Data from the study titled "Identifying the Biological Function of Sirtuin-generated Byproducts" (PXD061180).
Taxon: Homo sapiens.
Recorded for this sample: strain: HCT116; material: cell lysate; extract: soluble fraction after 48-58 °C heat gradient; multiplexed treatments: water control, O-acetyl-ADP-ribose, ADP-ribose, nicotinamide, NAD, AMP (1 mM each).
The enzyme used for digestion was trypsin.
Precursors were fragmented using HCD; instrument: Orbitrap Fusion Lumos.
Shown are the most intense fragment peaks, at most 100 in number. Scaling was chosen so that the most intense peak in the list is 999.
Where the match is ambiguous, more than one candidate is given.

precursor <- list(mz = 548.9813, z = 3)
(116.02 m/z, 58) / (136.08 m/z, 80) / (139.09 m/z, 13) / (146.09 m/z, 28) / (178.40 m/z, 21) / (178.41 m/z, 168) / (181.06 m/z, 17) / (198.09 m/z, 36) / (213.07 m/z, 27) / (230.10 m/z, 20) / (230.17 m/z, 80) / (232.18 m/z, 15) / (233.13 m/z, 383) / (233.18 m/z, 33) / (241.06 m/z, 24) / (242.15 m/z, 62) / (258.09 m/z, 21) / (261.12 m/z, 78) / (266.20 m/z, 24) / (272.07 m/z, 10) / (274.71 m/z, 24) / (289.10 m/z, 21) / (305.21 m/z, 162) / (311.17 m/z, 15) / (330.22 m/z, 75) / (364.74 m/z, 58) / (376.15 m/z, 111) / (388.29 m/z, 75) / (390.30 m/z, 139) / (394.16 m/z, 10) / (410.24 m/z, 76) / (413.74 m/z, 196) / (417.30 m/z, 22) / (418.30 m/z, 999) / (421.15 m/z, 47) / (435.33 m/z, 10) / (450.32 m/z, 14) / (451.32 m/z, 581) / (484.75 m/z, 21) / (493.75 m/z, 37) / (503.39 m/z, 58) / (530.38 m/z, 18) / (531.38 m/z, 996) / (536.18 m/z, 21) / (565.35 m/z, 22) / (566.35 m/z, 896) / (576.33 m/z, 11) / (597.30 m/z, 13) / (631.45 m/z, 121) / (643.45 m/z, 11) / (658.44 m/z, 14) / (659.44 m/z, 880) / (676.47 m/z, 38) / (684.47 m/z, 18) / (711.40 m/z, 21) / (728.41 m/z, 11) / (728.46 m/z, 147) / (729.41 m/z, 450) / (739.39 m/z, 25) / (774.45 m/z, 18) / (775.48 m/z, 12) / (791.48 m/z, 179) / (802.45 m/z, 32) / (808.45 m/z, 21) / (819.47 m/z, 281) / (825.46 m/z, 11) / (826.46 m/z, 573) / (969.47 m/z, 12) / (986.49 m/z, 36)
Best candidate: [+304.2071]-LLQC[+57.0215]PYDK[+304.2071] [high, 99%]
Explained intensity: 85%; Bonds covered: 7 of 7; Protein: Gametocyte-specific factor 1 (GTSF1, Q8WW33); Residues: 14-21; Measured neutral mass: 1643.922 Da
Assigned peaks: 136.08 imm(Y), 230.10 C[+57.0215]P-CO internal, 233.13 PY-CO internal, 242.15 LQ internal, 258.09 C[+57.0215]P internal, 261.12 PY internal, 289.10 QC[+57.0215] internal, 305.21 cleaved tag, 376.15 PYD internal, 390.30 a1, 413.74 y4++, 418.30 b1, 421.15 C[+57.0215]PY internal, 451.32 y1, 484.75 y5-H2O++, 493.75 y5++, 503.39 a2, 531.38 b2, 536.18 C[+57.0215]PYD internal, 566.35 y2, 631.45 a3, 659.44 b3, 711.40 y3-H2O, 729.41 y3, 791.48 a4, 802.45 b4-NH3, 808.45 y4-H2O, 819.47 b4, 826.46 y4, 969.47 y5-NH3, 986.49 y5